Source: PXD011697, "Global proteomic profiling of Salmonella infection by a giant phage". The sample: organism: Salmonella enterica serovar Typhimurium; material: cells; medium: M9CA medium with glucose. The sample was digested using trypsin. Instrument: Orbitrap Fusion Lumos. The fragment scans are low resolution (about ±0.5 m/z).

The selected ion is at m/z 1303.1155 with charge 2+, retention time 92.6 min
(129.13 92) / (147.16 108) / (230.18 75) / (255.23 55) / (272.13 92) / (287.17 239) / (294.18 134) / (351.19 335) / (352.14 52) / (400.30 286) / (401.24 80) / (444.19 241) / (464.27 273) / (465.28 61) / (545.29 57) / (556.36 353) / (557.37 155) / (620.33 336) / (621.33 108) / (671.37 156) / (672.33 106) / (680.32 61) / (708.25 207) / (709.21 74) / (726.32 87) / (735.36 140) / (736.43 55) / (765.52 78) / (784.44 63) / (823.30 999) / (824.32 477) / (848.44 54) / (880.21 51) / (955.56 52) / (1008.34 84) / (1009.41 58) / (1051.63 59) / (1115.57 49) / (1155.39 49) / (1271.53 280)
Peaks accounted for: 147.16: y1, 294.18: y2, 351.19: y3, 464.27: y4, 620.33: y6, 735.36: y7, 848.44: y8, 1115.57: y11, 726.32: y14²⁺, 272.13: b2, 444.19: b4, 708.25: b6, 823.30: b7, 880.21: b8, 1008.34: b9, 1155.39: b10, 129.13: y1-H2O, 255.23: b2-NH3, 680.32: a6, 352.14: y3 iso1, 465.28: y4 iso1, 621.33: y6 iso1, 709.21: b6 iso1, 736.43: y7 iso1, 824.32: b7 iso1, 1009.41: b9 iso1
Potential peptides:
1. DRGDTYN(deam)GQFFTSGPLIDGVLGM(ox)K (confidence 98%)
Chemical formula: C114H173N29O39S; Theoretical neutral mass: 2604.2166 Da; Precursor mass error: -0.1 ppm; Matched intensity: 68%; Measured neutral mass: 2604.216 Da; Residues whose order the peaks leave open: D1-R2, G3-D4, T5-Y6, F11-S13, G14-L16, G19-V20